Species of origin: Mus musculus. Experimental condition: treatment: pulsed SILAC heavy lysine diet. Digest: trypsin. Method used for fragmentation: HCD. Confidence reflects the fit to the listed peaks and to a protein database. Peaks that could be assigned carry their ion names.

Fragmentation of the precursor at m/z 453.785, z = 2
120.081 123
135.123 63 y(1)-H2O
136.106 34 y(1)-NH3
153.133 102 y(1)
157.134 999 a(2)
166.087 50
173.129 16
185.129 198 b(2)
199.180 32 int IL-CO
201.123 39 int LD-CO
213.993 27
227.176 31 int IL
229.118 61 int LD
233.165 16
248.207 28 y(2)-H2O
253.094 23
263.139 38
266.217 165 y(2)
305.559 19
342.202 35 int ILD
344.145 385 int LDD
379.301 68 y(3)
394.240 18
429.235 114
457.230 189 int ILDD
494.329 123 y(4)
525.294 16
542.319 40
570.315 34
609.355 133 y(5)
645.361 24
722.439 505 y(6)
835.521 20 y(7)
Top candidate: AILDDLLK(+6.02)
Confidence: almost certain
PTMs: a heavy SILAC label on K8; Chemical formula: C35[13C]6H73N9O13; Theoretical neutral mass: 905.5529 Da; Observed mass: 905.555 Da; Stretches of unproven order: none